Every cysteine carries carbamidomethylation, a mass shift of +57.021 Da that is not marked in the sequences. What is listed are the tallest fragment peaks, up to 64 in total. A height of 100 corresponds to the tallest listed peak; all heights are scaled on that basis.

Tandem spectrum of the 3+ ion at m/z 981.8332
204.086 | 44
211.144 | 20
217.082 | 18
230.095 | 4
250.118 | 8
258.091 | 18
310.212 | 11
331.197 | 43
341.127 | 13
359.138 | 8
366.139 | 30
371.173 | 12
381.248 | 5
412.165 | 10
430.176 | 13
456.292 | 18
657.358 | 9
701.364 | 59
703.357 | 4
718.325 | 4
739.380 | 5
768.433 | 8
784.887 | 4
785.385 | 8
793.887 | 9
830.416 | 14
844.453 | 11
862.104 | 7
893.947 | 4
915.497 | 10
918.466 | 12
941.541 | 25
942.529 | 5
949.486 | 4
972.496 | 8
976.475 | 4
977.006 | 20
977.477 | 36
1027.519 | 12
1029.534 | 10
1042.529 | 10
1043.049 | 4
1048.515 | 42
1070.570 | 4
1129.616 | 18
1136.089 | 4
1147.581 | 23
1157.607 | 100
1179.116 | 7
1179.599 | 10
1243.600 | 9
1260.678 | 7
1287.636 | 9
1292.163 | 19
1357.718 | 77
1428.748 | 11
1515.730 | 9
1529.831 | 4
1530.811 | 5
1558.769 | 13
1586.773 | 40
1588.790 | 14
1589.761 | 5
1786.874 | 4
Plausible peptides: {"SVLRPSQFGGQPCTAPLVAFQ(+0.98)PCIPSK": "confident, 99%"}
PTMs: deamidation on Q21
Calculated mass: 2942.4783 Da
Mass error: -0.2 ppm
Explained intensity: 67%
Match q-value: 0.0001
Observed mass: 2942.478 Da
Residues the ladder does not order: S1-R4, P5-Q7, P12-C13, P22-I24, P25-K27
Annotated peaks: int. PL (211.144) | int. PC-CO (230.095) | int. PC (258.091) | int. PLV (310.212) | y3 (331.197) | int. PCT-H2O (341.127) | int. PCT (359.138) | int. PCI (371.173) | int. APLV (381.248) | int. PCTA (430.176) | b4 (456.292) | int. PLVAFQ(+0.98) (657.358) | y6 (701.364) | b7 (768.433) | b15-H2O++ (784.887) | b15-NH3++ (785.385) | b15++ (793.887) | y7 (830.416) | y16++ (893.947) | b8 (915.497) | y8 (977.477) | b10 (1029.534) | y9 (1048.515) | a11 (1129.616) | y10 (1147.581) | b11 (1157.607) | y11 (1260.678) | y12 (1357.718) | y13 (1428.748) | b14 (1515.730) | y14 (1529.831) | a15 (1558.769) | b15 (1586.773) | y16 (1786.874)

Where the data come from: Derived from Homo sapiens. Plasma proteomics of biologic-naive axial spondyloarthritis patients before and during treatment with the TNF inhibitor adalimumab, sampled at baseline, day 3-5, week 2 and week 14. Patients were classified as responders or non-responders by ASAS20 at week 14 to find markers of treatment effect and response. The sample: material: depleted plasma; treatment: adalimumab; clinical group: axial spondyloarthritis, non-responder. The sample was digested using trypsin. Mass spectrometer used: Q Exactive HF.